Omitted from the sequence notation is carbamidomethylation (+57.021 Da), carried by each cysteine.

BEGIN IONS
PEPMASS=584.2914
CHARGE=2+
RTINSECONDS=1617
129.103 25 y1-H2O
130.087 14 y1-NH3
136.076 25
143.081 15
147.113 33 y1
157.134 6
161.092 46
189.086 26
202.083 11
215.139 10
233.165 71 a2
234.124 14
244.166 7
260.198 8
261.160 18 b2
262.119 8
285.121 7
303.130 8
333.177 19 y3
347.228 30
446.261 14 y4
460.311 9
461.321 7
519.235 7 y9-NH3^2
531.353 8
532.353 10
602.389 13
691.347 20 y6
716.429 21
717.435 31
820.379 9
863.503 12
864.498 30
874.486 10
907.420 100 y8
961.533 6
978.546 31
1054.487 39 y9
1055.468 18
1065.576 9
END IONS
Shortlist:
  IFSENMLGEK - confident, 99%
Modifications: none
Monoisotopic mass: 1166.5642 Da
Precursor error: +3.5 ppm
Intensity explained: 45%
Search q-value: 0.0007
Precursor neutral mass: 1166.568 Da
Residues whose order the peaks leave open: S3-E4, N5-M6, G8-E9

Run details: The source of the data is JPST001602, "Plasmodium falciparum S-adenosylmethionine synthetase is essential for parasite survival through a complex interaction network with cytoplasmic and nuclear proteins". Recorded for this sample: organism: Plasmodium falciparum; strain: NF54; extract: streptavidin pull-down of biotinylated proteins; method: nanoLC-MS/MS Orbitrap Exploris 480 DDA positive mode. Protease: trypsin. Dissociation method: HCD.